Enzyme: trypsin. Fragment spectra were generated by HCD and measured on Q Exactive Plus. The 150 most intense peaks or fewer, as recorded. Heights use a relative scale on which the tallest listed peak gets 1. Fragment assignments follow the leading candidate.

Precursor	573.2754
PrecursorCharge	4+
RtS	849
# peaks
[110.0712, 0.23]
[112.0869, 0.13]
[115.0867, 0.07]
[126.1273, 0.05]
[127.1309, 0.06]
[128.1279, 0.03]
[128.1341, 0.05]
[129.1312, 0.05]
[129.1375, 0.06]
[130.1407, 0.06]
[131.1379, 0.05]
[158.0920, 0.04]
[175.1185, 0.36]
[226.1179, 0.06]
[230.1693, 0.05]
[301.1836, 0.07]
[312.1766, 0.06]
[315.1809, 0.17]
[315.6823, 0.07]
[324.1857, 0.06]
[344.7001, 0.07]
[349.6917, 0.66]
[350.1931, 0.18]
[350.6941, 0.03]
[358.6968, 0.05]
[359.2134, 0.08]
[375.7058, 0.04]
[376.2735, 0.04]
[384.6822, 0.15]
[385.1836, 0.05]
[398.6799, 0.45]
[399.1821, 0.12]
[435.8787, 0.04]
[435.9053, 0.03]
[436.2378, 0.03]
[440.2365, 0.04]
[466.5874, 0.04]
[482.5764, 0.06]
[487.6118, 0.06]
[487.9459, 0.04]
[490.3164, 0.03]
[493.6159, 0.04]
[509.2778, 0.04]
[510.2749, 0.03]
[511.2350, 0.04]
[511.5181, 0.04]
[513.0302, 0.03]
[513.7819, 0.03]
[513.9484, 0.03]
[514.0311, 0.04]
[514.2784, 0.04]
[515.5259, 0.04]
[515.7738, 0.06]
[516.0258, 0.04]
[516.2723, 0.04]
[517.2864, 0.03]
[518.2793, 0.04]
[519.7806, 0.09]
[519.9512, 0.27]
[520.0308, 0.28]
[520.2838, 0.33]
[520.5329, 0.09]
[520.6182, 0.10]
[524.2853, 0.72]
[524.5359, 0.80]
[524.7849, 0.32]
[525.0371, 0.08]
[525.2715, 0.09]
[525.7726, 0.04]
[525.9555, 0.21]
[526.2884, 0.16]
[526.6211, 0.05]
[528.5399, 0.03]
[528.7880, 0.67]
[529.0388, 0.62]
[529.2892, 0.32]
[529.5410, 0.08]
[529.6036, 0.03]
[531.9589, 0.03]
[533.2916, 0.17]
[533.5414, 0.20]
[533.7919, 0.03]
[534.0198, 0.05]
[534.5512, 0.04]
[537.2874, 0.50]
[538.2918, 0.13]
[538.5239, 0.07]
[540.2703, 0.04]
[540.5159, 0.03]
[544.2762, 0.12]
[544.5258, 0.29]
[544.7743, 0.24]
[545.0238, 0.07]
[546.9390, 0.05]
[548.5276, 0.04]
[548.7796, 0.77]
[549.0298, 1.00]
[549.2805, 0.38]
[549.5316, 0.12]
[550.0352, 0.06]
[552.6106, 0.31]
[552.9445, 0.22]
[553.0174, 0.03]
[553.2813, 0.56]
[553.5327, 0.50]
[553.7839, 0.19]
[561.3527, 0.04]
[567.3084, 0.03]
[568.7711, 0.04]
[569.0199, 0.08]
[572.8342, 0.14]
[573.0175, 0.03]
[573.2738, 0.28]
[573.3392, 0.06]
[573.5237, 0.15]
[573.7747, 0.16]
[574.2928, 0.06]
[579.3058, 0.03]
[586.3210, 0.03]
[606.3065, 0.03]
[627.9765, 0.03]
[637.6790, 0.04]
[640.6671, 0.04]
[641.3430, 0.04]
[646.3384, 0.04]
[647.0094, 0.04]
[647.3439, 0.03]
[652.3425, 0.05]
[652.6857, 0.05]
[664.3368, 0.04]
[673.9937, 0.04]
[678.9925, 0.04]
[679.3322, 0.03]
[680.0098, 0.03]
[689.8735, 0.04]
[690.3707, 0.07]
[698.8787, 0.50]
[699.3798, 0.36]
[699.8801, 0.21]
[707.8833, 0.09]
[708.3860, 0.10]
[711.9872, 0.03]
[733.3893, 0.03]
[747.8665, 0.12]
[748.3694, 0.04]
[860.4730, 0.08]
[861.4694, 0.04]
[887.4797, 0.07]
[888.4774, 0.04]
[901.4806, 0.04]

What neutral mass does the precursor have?
2289.072 Da, which is the difference m/z − 1.00728 multiplied by 4.

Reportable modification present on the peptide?
Yes, the peptide carries a TMT 6/10/11-plex tag on the N-terminus, phosphorylation on S4 and phosphorylation on S12.

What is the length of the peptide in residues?
The peptide has 16 residues.

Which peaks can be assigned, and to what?
110.0712  immonium H
112.0869  immonium R-NH3
126.1273  tag reporter
127.1309  tag reporter
128.1279  tag reporter
128.1341  tag reporter
129.1312  tag reporter
129.1375  tag reporter
130.1407  tag reporter
131.1379  tag reporter
158.0920  y1-NH3
175.1185  y1
230.1693  whole tag
312.1766  y2
315.1809  b3++
315.6823  b3++ 13C
349.6917  b4-H3PO4++
350.1931  b4-H3PO4++ 13C
350.6941  b4-H3PO4++ 13C2
359.2134  b1
398.6799  b4++
399.1821  b4++ 13C
435.8787  b8+++
440.2365  y3
510.2749  int PQQR
511.2350  b6++
529.6036  b11+++
537.2874  y4
538.2918  y4 13C
548.7796  p-H3PO4++++
549.0298  p-H3PO4++++ 13C
549.2805  p-H3PO4++++ 13C2
549.5316  p-H3PO4++++ 13C3
568.7711  p-H2O++++
569.0199  p-NH3++++
573.2738  p++++
573.5237  p++++ 13C
573.7747  p++++ 13C2
586.3210  y10-H3PO4++
606.3065  y5-H3PO4
698.8787  y12-H3PO4++
699.3798  y12-H3PO4++ 13C
699.8801  y12-H3PO4++ 13C2
747.8665  y12++
748.3694  y12++ 13C
887.4797  y8-H3PO4
888.4774  y8-H3PO4 13C

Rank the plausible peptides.
(tmt)-ENRS(ph)PQQRPALS(ph)PQHR - 99%